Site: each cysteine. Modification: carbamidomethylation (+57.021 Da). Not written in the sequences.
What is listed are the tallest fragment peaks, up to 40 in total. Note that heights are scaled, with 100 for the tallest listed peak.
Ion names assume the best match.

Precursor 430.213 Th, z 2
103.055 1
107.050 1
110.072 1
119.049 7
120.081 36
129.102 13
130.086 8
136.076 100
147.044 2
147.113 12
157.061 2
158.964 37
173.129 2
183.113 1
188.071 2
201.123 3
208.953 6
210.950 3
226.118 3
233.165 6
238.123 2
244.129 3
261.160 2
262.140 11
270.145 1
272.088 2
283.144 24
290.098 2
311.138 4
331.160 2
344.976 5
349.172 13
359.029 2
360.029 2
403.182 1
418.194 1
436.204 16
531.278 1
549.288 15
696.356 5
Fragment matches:
120.08: imm. F
129.10: y1-H2O
130.09: y1-NH3
136.08: imm. Y
147.11: y1
173.13: int. LS-CO
183.11: int. LS-H2O
201.12: int. LS
233.17: int. FL-CO
244.13: y2-H2O
261.16: int. FL
262.14: y2
272.09: int. SSD-H2O
283.14: a2
290.10: int. SSD
311.14: b2
331.16: y3-H2O
349.17: y3
403.18: int. LSSD
418.19: y4-H2O
436.20: y4
531.28: y5-H2O
549.29: y5
696.36: y6
Candidate: YFLSSDK
Confidence: very high, 99%
Close rivals: n/a
PTMs: none
Molecular formula: C40H58N8O13
Intensity explained: 78%
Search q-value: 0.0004
Neutral mass: 858.411 Da
Stretches of unproven order: none

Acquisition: The analysed material came from Rattus norvegicus. Sample conditions: method: nanoLC-MS/MS, data-dependent acquisition, label-free. Enzyme: trypsin.